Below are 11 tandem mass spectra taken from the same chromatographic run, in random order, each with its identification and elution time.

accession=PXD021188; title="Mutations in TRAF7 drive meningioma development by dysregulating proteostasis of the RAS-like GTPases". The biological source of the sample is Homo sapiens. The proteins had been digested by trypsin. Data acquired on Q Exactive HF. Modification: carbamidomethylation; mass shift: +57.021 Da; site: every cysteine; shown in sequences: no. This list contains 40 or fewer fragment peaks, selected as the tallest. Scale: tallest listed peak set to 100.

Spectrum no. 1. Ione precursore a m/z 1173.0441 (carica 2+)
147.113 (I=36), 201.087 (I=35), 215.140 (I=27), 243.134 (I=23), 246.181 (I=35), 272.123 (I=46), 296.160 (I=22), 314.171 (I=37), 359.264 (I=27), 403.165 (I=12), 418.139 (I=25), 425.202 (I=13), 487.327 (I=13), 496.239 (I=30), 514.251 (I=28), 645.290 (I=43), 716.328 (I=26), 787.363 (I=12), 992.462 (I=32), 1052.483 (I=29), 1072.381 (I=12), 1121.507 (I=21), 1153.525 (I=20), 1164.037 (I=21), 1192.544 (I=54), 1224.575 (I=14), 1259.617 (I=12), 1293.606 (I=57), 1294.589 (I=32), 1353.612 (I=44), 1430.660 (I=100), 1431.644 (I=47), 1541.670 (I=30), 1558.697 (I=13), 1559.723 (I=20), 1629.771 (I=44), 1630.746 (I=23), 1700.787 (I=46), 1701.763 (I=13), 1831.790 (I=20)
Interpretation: ELAEAMAAQHTAESECEQLVK (secure, 99%)
Explained peaks:
| m/z | ion |
|---|---|
| 147.11 | y1 +K |
| 246.18 | y2 +V |
| 359.26 | y3 +L |
| 487.33 | y4 +Q |
| 992.46 | y8 |
| 1121.51 | y9 +E |
| 1192.54 | y10 +A |
| 1293.61 | y11 +T |
| 1430.66 | y12 +H |
| 1558.70 | y13 +Q |
| 1629.77 | y14 +A |
| 1700.79 | y15 +A |
| 243.13 | b2 +EL |
| 314.17 | b3 +A |
| 514.25 | b5 +EA |
| 645.29 | b6 +M |
| 716.33 | b7 +A |
| 787.36 | b8 +A |
| 1052.48 | b10 +QH |
| 1153.53 | b11 +T |
| 1224.58 | b12 +A |
| 1353.61 | b13 +E |
| 1541.67 | y13-NH3 |
| 296.16 | b3-H2O |
| 425.20 | b4-H2O |
| 496.24 | b5-H2O |
| 215.14 | a2 |
| 1164.04 | prec-H2O(2+) |
| 201.09 | int AE |
| 272.12 | int AEA |
| 403.17 | int AEAM |
| 418.14 | int CEQ |
Eluted at 87.4 min

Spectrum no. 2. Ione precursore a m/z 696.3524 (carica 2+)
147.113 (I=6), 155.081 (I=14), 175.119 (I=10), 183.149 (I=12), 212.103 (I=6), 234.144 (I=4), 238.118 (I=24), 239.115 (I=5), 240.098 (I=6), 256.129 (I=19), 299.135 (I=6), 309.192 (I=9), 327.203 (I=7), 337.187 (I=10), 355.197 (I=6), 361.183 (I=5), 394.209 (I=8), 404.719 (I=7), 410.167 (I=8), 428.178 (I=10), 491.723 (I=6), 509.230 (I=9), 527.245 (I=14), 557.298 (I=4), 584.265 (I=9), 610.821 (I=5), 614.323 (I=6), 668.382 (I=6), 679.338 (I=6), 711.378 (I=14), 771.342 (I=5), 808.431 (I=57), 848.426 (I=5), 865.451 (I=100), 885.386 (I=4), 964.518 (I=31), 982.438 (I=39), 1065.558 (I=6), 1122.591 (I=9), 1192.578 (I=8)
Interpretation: GDPGTVGPPGPVGER (secure, 99%)
Explained peaks:
| m/z | ion |
|---|---|
| 175.12 | y1 +R |
| 361.18 | y3 +GE |
| 557.30 | y5 +PV |
| 614.32 | y6 +G |
| 711.38 | y7 +P |
| 808.43 | y8 +P |
| 404.72 | y8(2+) |
| 865.45 | y9 +G |
| 964.52 | y10 +V |
| 1065.56 | y11 +T |
| 1122.59 | y12 +G |
| 428.18 | b5 |
| 527.25 | b6 +V |
| 584.27 | b7 +G |
| 848.43 | y9-NH3 |
| 410.17 | b5-H2O |
| 509.23 | b6-H2O |
| 155.08 | int PG |
| 238.12 | int PGT-H2O |
| 256.13 | int PGT |
| 355.20 | int PGTV |
Eluted at 62.8 min

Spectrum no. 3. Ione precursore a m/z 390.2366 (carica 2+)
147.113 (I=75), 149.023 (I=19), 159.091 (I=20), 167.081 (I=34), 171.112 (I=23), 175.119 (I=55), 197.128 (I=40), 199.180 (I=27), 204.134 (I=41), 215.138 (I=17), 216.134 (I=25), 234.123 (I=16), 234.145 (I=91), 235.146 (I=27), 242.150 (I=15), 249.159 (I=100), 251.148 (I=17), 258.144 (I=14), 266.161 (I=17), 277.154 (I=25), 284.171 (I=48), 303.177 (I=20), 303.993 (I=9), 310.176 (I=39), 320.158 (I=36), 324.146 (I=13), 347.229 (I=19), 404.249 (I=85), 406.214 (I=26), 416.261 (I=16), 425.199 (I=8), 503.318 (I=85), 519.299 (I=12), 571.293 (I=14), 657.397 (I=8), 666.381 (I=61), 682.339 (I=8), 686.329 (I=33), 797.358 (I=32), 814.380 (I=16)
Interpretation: IYVGLSK (secure, 99%)
Explained peaks:
| m/z | ion |
|---|---|
| 147.11 | y1 +K |
| 234.15 | y2 +S |
| 347.23 | y3 +L |
| 404.25 | y4 +G |
| 503.32 | y5 +V |
| 666.38 | y6 +Y |
| 277.15 | b2 +IY |
| 216.13 | y2-H2O |
| 249.16 | a2 |
| 171.11 | int GL |
| 258.14 | int GLS |
| 320.16 | int YVG |
Eluted at 64.2 min

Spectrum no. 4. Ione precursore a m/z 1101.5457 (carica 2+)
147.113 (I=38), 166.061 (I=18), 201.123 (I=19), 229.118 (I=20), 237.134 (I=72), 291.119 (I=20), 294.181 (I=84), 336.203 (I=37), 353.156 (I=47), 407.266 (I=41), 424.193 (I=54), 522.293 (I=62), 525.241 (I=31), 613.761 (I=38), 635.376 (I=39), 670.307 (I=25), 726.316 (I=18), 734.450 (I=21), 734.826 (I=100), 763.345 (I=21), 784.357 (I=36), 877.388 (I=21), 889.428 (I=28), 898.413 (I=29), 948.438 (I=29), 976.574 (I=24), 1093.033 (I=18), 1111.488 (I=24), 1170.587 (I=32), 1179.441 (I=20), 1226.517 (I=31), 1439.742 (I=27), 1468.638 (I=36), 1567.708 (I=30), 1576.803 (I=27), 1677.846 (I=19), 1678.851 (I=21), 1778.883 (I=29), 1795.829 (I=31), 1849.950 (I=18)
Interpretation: NTHATTHNAYDLEVIDIFK (secure, 99%)
Explained peaks:
| m/z | ion |
|---|---|
| 147.11 | y1 +K |
| 294.18 | y2 +F |
| 407.27 | y3 +I |
| 522.29 | y4 +D |
| 635.38 | y5 +I |
| 734.45 | y6 +V |
| 976.57 | y8 +LE |
| 1439.74 | y12 |
| 1576.80 | y13 +H |
| 1677.85 | y14 +T |
| 1778.88 | y15 +T |
| 1849.95 | y16 +A |
| 353.16 | b3 +NTH |
| 424.19 | b4 +A |
| 525.24 | b5 +T |
| 763.35 | b7 +TH |
| 877.39 | b8 +N |
| 948.44 | b9 +A |
| 1111.49 | b10 +Y |
| 1226.52 | b11 +D |
| 613.76 | b11(2+) |
| 670.31 | b12(2+) +L |
| 1468.64 | b13 +E |
| 734.83 | b13(2+) |
| 1567.71 | b14 +V |
| 784.36 | b14(2+) |
| 1795.83 | b16 +ID |
| 898.41 | b16(2+) |
| 726.32 | b13-NH3(2+) |
| 1093.03 | prec-NH3(2+) |
| 201.12 | int DL-CO |
| 229.12 | int DL |
| 1678.85 | y14 13C |
Eluted at 109.1 min

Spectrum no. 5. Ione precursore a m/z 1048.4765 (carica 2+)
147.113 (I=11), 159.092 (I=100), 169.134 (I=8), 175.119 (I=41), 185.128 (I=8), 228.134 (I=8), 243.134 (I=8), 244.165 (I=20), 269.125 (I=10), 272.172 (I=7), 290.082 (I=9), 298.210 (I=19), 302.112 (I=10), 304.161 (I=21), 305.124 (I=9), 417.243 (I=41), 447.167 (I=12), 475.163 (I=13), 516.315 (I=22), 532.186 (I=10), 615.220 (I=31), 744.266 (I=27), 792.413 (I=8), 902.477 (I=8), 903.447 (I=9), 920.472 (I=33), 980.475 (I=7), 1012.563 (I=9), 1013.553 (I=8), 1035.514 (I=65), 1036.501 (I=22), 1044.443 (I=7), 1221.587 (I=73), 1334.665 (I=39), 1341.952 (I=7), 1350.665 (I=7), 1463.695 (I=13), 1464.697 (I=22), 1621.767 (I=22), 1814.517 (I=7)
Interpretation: (+42.01)-MDWGTELWDQFEVLER (secure, 99%)
Explained peaks:
| m/z | ion |
|---|---|
| 175.12 | y1 +R |
| 304.16 | y2 +E |
| 417.24 | y3 +L |
| 516.32 | y4 +V |
| 792.41 | y6 +FE |
| 920.47 | y7 +Q |
| 1035.51 | y8 +D |
| 1221.59 | y9 +W |
| 1334.67 | y10 +L |
| 1463.70 | y11 +E |
| 1621.77 | y13 +GT |
| 475.16 | b3 +(+42.01)-MDW |
| 532.19 | b4 +G |
| 902.48 | y7-H2O |
| 903.45 | y7-NH3 |
| 615.22 | b5-H2O |
| 744.27 | b6-H2O |
| 447.17 | a3 |
| 243.13 | int EL |
| 302.11 | int DW |
| 159.09 | imm(W) |
| 1464.70 | y11 13C |
Eluted at 151.1 min

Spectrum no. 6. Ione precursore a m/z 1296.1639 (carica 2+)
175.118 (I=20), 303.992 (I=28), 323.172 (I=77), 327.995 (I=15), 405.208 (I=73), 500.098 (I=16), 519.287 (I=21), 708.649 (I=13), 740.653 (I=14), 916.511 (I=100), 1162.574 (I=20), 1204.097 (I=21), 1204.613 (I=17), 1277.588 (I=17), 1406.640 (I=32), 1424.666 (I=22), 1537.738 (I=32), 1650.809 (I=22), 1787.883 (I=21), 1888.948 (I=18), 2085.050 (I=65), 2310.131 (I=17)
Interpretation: (+42.01)-AAPPQPVTHLIFDMDGLLLDTER (secure, 99%)
Explained peaks:
| m/z | ion |
|---|---|
| 175.12 | y1 +R |
| 405.21 | y3 +TE |
| 916.51 | y8 |
| 1162.57 | y10 +MD |
| 1277.59 | y11 +D |
| 1424.67 | y12 +F |
| 1537.74 | y13 +I |
| 1650.81 | y14 +L |
| 1787.88 | y15 +H |
| 1888.95 | y16 +T |
| 2085.05 | y18 +PV |
| 2310.13 | y20 +PQ |
| 1204.10 | y21(2+) +P |
| 1406.64 | y12-H2O |
| 519.29 | int PPQPV |
Eluted at 145.1 min

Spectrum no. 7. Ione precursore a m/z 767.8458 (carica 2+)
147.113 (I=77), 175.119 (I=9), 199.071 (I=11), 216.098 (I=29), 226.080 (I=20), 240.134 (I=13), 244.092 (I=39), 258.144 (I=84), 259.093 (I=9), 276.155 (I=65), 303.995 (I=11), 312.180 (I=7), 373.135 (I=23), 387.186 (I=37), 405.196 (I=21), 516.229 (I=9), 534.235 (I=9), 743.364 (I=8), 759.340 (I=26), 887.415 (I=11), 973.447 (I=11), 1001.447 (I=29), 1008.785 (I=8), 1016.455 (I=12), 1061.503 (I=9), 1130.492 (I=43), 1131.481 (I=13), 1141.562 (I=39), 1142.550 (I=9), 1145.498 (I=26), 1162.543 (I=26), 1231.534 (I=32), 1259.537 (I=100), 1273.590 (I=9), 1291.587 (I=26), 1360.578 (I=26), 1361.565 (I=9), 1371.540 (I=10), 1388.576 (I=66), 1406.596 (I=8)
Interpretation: NEETLREEEEEK (secure, 99%)
Explained peaks:
| m/z | ion |
|---|---|
| 147.11 | y1 +K |
| 276.16 | y2 +E |
| 405.20 | y3 +E |
| 534.24 | y4 +E |
| 1061.50 | y8 |
| 1162.54 | y9 +T |
| 1291.59 | y10 +E |
| 244.09 | b2 +NE |
| 373.14 | b3 +E |
| 743.36 | b6 +TLR |
| 1001.45 | b8 +EE |
| 1130.49 | b9 +E |
| 1259.54 | b10 +E |
| 1388.58 | b11 +E |
| 258.14 | y2-H2O |
| 387.19 | y3-H2O |
| 516.23 | y4-H2O |
| 1273.59 | y10-H2O |
| 226.08 | b2-H2O |
| 1371.54 | b11-NH3 |
| 216.10 | a2 |
| 973.45 | a8 |
| 1231.53 | a10 |
| 1360.58 | a11 |
| 759.34 | prec-NH3(2+) |
| 259.09 | int EE |
Eluted at 38.9 min

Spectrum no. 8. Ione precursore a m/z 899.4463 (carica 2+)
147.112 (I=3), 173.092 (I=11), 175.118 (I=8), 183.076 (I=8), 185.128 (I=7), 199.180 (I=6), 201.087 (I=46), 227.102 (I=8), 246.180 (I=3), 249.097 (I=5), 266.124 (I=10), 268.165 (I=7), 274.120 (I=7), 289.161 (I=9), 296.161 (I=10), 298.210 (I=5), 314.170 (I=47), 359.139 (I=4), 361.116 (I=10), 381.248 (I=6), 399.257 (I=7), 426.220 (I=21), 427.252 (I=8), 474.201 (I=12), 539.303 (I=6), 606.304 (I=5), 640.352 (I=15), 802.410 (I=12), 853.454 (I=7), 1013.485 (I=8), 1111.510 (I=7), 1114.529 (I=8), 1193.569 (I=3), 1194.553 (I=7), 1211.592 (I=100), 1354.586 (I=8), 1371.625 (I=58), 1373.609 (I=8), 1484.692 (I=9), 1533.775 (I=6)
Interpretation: EALICPTCNVTIHNR (secure, 99%)
Explained peaks:
| m/z | ion |
|---|---|
| 175.12 | y1 +R |
| 289.16 | y2 +N |
| 426.22 | y3 +H |
| 539.30 | y4 +I |
| 640.35 | y5 +T |
| 853.45 | y7 +NV |
| 1013.49 | y8 +C |
| 1114.53 | y9 +T |
| 1211.59 | y10 +P |
| 606.30 | y10(2+) |
| 1371.63 | y11 +C |
| 1484.69 | y12 +I |
| 201.09 | b2 +EA |
| 314.17 | b3 +L |
| 427.25 | b4 +I |
| 1193.57 | y10-H2O |
| 1194.55 | y10-NH3 |
| 1354.59 | y11-NH3 |
| 183.08 | b2-H2O |
| 296.16 | b3-H2O |
| 173.09 | a2 |
| 399.26 | a4 |
| 185.13 | int AL |
| 274.12 | int IC |
| 298.21 | int ALI |
| 359.14 | int CPT |
Eluted at 73.4 min

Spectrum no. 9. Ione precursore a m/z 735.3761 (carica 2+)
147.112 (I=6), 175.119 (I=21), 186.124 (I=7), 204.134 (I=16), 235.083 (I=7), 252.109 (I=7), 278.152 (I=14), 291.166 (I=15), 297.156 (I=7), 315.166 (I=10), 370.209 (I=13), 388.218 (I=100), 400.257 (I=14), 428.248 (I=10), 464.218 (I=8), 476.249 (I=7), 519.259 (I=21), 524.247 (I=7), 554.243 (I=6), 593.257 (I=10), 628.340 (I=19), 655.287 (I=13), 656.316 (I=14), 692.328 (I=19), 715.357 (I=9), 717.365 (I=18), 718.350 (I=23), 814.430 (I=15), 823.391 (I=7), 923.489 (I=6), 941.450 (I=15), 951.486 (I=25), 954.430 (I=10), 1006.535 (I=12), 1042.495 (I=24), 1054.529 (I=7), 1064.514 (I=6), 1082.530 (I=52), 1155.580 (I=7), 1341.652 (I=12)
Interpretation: KGEITGEVHMPSGK (secure, 99%)
Explained peaks:
| m/z | ion |
|---|---|
| 147.11 | y1 +K |
| 204.13 | y2 +G |
| 291.17 | y3 +S |
| 388.22 | y4 +P |
| 519.26 | y5 +M |
| 656.32 | y6 +H |
| 941.45 | y9 +GEV |
| 1042.50 | y10 +T |
| 1155.58 | y11 +I |
| 1341.65 | y13 +GE |
| 186.12 | b2 +KG |
| 315.17 | b3 +E |
| 428.25 | b4 +I |
| 715.36 | b7 +TGE |
| 814.43 | b8 +V |
| 951.49 | b9 +H |
| 476.25 | b9(2+) |
| 1082.53 | b10 +M |
| 370.21 | y4-H2O |
| 297.16 | b3-H2O |
| 1064.51 | b10-H2O |
| 400.26 | a4 |
| 923.49 | a9 |
| 1054.53 | a10 |
Eluted at 52.3 min

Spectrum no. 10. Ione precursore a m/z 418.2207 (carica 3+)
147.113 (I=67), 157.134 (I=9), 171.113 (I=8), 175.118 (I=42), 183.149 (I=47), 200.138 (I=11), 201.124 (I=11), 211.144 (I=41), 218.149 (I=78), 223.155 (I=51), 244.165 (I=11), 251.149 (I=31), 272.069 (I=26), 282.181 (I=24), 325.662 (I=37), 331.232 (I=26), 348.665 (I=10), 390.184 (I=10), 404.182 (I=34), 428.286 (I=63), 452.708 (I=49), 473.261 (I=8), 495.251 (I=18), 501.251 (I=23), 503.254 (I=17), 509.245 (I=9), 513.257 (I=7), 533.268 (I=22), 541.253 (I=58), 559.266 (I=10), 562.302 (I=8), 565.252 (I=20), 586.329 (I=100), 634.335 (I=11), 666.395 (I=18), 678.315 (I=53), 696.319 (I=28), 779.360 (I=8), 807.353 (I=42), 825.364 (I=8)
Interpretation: ECIRHEPLAK (secure, 99%)
Explained peaks:
| m/z | ion |
|---|---|
| 147.11 | y1 +K |
| 218.15 | y2 +A |
| 331.23 | y3 +L |
| 428.29 | y4 +P |
| 562.30 | y9(2+) |
| 559.27 | b4 |
| 696.32 | b5 +H |
| 348.67 | b5(2+) |
| 825.36 | b6 +E |
| 200.14 | y2-H2O |
| 201.12 | y2-NH3 |
| 272.07 | b2-H2O |
| 541.25 | b4-H2O |
| 678.32 | b5-H2O |
| 807.35 | b6-H2O |
| 404.18 | b6-H2O(2+) |
| 452.71 | b7-H2O(2+) |
| 509.25 | b8-H2O(2+) |
| 183.15 | int PL-CO |
| 211.14 | int PL |
| 282.18 | int PLA |
Eluted at 36.0 min

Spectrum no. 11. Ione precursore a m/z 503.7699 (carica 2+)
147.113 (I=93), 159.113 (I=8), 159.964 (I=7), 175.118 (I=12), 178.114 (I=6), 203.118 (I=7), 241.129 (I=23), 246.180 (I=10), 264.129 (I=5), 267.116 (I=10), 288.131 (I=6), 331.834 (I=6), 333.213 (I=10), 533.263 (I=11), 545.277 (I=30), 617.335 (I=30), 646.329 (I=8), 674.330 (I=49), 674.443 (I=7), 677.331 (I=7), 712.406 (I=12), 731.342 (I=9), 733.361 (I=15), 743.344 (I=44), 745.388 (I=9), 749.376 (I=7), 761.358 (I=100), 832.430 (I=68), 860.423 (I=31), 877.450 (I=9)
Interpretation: TRTWESVK (secure, 99%)
Explained peaks:
| m/z | ion |
|---|---|
| 147.11 | y1 +K |
| 246.18 | y2 +V |
| 333.21 | y3 +S |
| 749.38 | y6 +TWE |
| 545.28 | b4 |
| 674.33 | b5 +E |
| 761.36 | b6 +S |
| 860.42 | b7 +V |
| 241.13 | b2-NH3 |
| 743.34 | b6-H2O |
| 646.33 | a5 |
| 733.36 | a6 |
| 832.43 | a7 |
Eluted at 40.9 min